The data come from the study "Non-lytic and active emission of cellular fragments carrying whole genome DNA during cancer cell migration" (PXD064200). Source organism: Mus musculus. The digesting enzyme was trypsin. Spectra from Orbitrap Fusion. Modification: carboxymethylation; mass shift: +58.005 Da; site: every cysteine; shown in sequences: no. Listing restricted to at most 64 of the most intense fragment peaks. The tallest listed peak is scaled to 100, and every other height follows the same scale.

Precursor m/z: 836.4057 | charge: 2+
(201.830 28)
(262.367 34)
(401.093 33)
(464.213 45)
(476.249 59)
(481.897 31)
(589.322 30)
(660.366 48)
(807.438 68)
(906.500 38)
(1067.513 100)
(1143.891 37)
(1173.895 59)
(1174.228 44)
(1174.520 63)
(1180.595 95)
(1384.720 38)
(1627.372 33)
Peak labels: y4 at 476.249 | y5 +I at 589.322 | y6 +A at 660.366 | y7 +F at 807.438 | y8 +V at 906.500 | y9 +C at 1067.513 | y10 +L at 1180.595 | y12 +GF at 1384.720
Suggested sequence: TGEGFLCVFAINNTK
Chance of being right: 99%
Modifications: only the fixed ones; Chemical formula: C74H114N18O24S; Error: -0.3 ppm; Bond coverage: 8 of 14; Neutral mass: 1670.797 Da; Order not fixed by the main ion series: T1-E3, G4-F5, N12-K15